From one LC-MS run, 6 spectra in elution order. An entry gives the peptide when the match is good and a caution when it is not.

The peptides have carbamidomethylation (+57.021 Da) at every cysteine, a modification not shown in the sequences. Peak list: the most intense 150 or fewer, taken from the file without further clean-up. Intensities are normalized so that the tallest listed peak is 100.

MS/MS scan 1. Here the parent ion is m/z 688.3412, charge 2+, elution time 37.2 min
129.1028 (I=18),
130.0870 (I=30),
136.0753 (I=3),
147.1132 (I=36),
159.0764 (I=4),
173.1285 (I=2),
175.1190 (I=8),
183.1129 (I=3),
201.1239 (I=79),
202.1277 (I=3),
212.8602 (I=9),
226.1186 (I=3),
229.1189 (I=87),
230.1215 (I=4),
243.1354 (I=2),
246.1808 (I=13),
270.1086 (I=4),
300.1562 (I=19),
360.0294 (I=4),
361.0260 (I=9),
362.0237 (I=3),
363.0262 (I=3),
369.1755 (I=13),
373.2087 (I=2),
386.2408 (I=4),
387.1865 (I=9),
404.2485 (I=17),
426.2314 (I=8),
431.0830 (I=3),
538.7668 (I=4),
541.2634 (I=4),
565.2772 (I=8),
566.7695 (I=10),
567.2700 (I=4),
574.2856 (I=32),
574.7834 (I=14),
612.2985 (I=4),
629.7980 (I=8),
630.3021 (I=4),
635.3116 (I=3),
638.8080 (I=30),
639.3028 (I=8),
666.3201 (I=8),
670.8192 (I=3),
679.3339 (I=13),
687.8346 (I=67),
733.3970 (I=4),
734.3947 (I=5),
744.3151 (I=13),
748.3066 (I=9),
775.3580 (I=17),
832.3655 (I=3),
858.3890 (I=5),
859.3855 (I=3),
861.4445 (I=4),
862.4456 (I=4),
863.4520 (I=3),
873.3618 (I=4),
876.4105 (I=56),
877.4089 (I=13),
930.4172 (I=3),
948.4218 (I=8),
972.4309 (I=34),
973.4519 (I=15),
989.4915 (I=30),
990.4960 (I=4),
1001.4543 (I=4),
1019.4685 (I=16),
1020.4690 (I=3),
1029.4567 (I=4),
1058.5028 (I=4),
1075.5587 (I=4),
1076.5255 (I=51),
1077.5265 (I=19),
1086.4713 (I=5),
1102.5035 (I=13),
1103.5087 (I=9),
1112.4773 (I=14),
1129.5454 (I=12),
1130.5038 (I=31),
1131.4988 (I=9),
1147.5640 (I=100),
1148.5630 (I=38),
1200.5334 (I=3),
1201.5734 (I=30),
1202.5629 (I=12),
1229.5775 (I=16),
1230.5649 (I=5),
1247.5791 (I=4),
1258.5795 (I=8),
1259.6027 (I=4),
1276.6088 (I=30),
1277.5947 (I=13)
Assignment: VEASITYADGTVK with a sodium ion in place of a proton (+21.982 Da); the site is not settled, fairly confident
Protein match: Aconitate hydratase (acnA, Q57FS8)
Explained peaks:
1147.5640,y11
229.1189,b2
201.1239,a2
876.4105,y8
1076.5255,y10
1148.5630,y11+i
147.1132,y1
972.4309,b9
574.2856,y11²⁺
1130.5038,b11
638.8080,y12²⁺
1201.5734,a12
989.4915,y9
1276.6088,y12
130.0870,y1-NH3
300.1562,b3
1077.5265,y10+i
129.1028,y1-H2O
775.3580,y7
404.2485,y4
1229.5775,b12
574.7834,y11²⁺+i
679.3339,prec-H2O²⁺
1102.5035,a11
369.1755,b4-H2O
246.1808,y2
877.4089,y8+i
1129.5454,y11-H2O
387.1865,b4
1103.5087,a11+i
1131.4988,b11+i
565.2772,y11-H2O²⁺
629.7980,y12-H2O²⁺
1001.4543,a10
386.2408,y4-H2O
612.2985,y6
1029.4567,b10
990.4960,y9+i
538.7668,y10²⁺
630.3021,y12-H2O²⁺+i
541.2634,y5
230.1215,b2+i
159.0764,int. AS
202.1277,a2+i
136.0753,Y immonium
373.2087,int. ASIT

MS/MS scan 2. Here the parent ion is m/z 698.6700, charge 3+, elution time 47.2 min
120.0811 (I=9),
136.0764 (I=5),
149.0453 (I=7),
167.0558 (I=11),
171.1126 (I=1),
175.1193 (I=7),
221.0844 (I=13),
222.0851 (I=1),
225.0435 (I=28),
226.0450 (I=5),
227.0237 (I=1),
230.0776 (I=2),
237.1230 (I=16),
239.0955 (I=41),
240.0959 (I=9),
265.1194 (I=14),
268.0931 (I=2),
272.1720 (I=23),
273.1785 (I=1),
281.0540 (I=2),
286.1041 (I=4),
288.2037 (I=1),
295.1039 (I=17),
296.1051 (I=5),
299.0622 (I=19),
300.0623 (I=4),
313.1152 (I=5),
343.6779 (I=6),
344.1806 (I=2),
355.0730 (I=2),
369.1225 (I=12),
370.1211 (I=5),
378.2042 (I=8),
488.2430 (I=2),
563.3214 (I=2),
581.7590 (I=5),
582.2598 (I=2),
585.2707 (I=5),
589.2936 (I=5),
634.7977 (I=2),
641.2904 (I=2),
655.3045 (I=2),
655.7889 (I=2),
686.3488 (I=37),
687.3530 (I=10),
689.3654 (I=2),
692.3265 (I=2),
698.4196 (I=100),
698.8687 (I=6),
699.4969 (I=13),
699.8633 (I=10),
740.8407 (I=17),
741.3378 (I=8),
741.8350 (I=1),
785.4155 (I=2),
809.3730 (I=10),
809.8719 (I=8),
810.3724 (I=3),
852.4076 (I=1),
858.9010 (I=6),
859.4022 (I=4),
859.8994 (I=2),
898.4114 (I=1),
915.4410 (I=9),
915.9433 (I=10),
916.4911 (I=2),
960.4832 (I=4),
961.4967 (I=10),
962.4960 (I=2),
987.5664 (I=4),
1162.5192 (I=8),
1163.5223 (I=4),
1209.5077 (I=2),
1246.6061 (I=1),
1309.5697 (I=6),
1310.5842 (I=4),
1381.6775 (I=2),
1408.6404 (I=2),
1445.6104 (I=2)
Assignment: TYLVHPDGAGEFVPTSEPR, carrying a sodium ion in place of a proton (+21.982 Da) at an undetermined site, fairly confident
Protein match: Oxidoreductase, FMN-binding (BruAb2_0331, Q579C2)
Explained peaks:
686.3488,y6
272.1720,y2
740.8407,y14²⁺
237.1230,a2
265.1194,b2
687.3530,y6+i
809.3730,y15²⁺
915.9433,y17²⁺+i
915.4410,y17²⁺
120.0811,F immonium
741.3378,y14²⁺+i
378.2042,b3
809.8719,y15²⁺+i
1162.5192,b11
175.1193,y1
1309.5697,b12
343.6779,y6²⁺
858.9010,y16²⁺
581.7590,b11²⁺
589.2936,y5
136.0764,Y immonium
859.4022,y16²⁺+i
1163.5223,b11+i
1310.5842,b12+i
810.3724,y15²⁺+2i
634.7977,y12²⁺
785.4155,y7
582.2598,b11²⁺+i
344.1806,y6²⁺+i
655.3045,b12²⁺
488.2430,y4
1408.6404,b13
859.8994,y16²⁺+2i
273.1785,y2+i
741.8350,y14²⁺+2i

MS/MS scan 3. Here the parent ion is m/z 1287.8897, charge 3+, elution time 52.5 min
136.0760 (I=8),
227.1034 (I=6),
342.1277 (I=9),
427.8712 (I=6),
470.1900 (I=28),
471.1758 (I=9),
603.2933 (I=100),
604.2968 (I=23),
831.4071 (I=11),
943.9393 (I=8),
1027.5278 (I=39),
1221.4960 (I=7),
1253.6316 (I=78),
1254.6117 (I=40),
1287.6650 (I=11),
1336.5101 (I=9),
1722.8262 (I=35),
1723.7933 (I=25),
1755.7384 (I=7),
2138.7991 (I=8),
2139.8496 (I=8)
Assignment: YQNHQDSGYQDYQQGYYPDEQPEPVLDPAMER picked at isotope +1, tentative
Explained peaks:
603.2933,y5
1253.6316,y11
1027.5278,y9
470.1900,int. PDEQ
604.2968,y5+i
831.4071,y7
136.0760,Y immonium
1221.4960,b10
227.1034,int. PE

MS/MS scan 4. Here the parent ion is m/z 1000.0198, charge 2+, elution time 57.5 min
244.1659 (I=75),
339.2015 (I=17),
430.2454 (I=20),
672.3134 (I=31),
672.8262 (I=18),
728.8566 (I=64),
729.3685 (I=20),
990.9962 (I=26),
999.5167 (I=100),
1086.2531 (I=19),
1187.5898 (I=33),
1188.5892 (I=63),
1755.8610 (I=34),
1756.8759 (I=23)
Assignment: LVAAAIEASHDDAGIIWPK with a sodium ion in place of a proton (+21.982 Da) (unlocalised), tentative
Explained peaks:
244.1659,y2
728.8566,b15²⁺
1755.8610,b17
672.3134,b14²⁺
1756.8759,b17+i
430.2454,y3

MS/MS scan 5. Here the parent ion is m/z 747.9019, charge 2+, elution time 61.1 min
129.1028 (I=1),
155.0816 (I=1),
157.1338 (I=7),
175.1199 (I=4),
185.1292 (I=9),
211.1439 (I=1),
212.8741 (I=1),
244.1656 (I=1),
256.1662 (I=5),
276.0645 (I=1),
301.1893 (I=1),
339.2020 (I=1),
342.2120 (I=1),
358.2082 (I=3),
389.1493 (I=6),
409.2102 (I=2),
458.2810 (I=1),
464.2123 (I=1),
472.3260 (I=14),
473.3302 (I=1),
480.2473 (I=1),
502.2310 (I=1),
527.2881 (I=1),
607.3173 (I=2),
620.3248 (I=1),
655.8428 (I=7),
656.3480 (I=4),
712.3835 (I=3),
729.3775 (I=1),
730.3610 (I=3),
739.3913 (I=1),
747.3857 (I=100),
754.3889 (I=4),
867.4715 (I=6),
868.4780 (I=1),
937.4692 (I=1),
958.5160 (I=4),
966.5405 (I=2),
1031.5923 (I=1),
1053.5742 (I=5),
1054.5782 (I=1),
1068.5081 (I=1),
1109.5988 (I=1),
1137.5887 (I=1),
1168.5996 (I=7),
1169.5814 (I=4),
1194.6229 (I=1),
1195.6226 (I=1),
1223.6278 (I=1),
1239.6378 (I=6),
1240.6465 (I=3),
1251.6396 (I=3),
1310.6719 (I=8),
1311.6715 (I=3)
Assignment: no confident match

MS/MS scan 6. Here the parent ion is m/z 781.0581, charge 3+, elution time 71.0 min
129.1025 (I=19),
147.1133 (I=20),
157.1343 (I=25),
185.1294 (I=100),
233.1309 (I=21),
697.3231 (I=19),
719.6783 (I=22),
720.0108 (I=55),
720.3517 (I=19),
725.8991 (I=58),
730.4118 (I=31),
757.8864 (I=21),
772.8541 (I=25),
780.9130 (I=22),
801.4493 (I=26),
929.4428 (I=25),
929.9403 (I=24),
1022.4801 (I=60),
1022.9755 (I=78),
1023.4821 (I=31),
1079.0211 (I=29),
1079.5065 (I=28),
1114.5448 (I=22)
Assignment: IALGEGIEKEESDFAAEVAAAAK, carrying a sodium ion in place of a proton (+21.982 Da) at an undetermined site, tentative
Explained peaks:
185.1294,b2
1022.9755,y20²⁺+i
1022.4801,y20²⁺
1023.4821,y20²⁺+2i
730.4118,y8
1079.0211,y21²⁺
801.4493,y9
929.4428,y18²⁺
157.1343,a2
929.9403,y18²⁺+i
1114.5448,y22²⁺
147.1133,y1
697.3231,b13²⁺
129.1025,y1-H2O

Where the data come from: Sample: Brucella abortus. Experimental condition: strain: 104-M; material: cells. Proteins were cut into peptides with trypsin. The peptides were measured on Q Exactive.